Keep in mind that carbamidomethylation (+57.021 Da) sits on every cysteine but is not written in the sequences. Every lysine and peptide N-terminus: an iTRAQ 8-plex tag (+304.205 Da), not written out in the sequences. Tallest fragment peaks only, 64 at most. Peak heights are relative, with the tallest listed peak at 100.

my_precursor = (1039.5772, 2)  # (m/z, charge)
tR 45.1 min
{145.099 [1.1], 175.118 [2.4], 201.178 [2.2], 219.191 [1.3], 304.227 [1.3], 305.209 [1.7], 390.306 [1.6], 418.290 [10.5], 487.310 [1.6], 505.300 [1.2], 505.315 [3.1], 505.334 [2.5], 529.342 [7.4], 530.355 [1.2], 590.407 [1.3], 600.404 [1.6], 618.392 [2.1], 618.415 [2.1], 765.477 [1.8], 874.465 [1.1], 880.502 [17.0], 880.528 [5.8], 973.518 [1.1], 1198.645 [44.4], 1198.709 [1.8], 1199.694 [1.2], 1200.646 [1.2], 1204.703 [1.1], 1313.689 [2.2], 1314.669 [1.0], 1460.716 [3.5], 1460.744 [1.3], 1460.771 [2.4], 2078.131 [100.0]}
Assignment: LSIFDPQVTEDQIIR [almost certain]
Error: +1.7 ppm
Share of listed intensity explained: 43%
Cleavages seen: 9 of 14
Precursor neutral mass: 2077.140 Da
Identified fragments: 175.118 (y(1)), 529.342 (y(4)), 874.465 (y(7)), 973.518 (y(8)), 1198.645 (y(10)), 1313.689 (y(11)), 1460.744 (y(12)), 418.290 (b(1)), 505.334 (b(2)), 618.415 (b(3)), 765.477 (b(4)), 880.502 (b(5)), 1204.703 (b(8)), 487.310 (b(2)-H2O), 600.404 (b(3)-H2O), 390.306 (a(1)), 590.407 (a(3))

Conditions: Species of origin: Arachis hypogaea. The protein sample was treated with trypsin for digestion. Note that the instrument was TripleTOF 5600.